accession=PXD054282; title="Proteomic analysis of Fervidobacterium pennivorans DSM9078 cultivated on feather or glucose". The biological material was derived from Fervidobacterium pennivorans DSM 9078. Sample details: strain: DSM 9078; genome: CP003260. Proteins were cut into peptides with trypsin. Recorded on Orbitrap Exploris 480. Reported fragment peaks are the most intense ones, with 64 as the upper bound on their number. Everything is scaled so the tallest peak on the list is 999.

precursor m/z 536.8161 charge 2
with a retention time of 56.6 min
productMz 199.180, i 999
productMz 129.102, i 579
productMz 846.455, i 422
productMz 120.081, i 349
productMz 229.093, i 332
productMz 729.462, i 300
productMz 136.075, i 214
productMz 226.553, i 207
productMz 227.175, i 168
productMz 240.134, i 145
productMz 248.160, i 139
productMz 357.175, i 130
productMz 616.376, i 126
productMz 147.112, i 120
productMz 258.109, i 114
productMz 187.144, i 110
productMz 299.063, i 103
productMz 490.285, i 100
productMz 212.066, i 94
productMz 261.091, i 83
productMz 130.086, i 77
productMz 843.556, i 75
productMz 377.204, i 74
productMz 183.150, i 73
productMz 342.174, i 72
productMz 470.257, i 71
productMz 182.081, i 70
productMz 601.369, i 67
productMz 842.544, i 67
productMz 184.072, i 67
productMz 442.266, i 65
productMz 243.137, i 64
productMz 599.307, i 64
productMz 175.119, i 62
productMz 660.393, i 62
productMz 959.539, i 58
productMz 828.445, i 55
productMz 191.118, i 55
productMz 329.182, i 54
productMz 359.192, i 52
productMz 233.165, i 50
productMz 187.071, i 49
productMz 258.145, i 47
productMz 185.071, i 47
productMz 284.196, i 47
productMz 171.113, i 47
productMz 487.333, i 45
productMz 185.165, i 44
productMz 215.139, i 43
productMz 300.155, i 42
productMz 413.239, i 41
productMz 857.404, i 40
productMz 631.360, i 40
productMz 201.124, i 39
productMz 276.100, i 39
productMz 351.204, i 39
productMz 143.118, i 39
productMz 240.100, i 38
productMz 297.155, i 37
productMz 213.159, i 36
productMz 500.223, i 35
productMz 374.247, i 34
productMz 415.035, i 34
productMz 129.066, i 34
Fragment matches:
- 248.160: y2+ +KT
- 377.204: y3+ +E
- 490.285: y4+ +L
- 660.393: y6+ +AV
- 846.455: y8+ +GE
- 959.539: y9+ +I
- 227.175: b2+ +LI
- 284.196: b3+ +G
- 413.239: b4+ +E
- 359.192: y3-H2O+
- 828.445: y8-H2O+
- 199.180: a2+
- 258.109: GEA internal
- 300.155: IGE internal
- 357.175: GEAV internal
Best hit: LIGEAVLEKT (very strong, 99%)
Mods: none; Molecular formula: C48H85N11O16; Calculated mass: 1071.6176 Da; Mass error: +0.1 ppm; Matched intensity: 35%; Backbone bonds with an ion: 7 of 9; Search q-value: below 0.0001; From protein: tRNA (guanine-N(1)-)-methyltransferase C-terminal domain-containing protein (Ferpe_0926, H9UBZ4); Organism: Fervidobacterium pennivorans; Measured neutral mass: 1071.618 Da; Peptide ends: one end was not made by the enzyme; Order not fixed by the main ion series: A5-V6, K9-T10